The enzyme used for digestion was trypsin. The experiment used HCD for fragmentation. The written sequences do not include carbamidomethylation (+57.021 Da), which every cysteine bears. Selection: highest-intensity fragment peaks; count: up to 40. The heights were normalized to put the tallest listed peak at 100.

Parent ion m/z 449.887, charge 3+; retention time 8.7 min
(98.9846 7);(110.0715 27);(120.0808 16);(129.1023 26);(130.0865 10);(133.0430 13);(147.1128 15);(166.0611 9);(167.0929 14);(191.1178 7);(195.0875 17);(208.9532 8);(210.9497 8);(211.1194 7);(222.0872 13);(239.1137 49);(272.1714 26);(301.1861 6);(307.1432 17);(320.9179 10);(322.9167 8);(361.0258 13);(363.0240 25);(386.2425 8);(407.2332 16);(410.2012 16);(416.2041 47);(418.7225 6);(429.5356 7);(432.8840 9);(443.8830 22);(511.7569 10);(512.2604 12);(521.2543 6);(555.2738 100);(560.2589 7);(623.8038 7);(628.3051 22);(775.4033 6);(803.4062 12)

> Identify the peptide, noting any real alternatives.
THSGERPYICK - 0.99

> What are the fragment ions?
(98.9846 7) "?";(110.0715 27) "imm H";(120.0808 16) "?";(129.1023 26) "y1-H2O";(130.0865 10) "y1-NH3";(133.0430 13) "imm C(cam)";(147.1128 15) "y1";(166.0611 9) "?";(167.0929 14) "?";(191.1178 7) "?";(195.0875 17) "?";(208.9532 8) "?";(210.9497 8) "?";(211.1194 7) "a2";(222.0872 13) "?";(239.1137 49) "b2";(272.1714 26) "?";(301.1861 6) "?";(307.1432 17) "y2";(320.9179 10) "?";(322.9167 8) "?";(361.0258 13) "?";(363.0240 25) "?";(386.2425 8) "?";(407.2332 16) "?";(410.2012 16) "?";(416.2041 47) "y10 3+";(418.7225 6) "y6 2+";(429.5356 7) "?";(432.8840 9) "?";(443.8830 22) "precursor-H2O 3+";(511.7569 10) "y8 2+";(512.2604 12) "y8 2+ isotope";(521.2543 6) "b9 2+";(555.2738 100) "y9 2+";(560.2589 7) "?";(623.8038 7) "y10 2+";(628.3051 22) "?";(775.4033 6) "?";(803.4062 12) "?"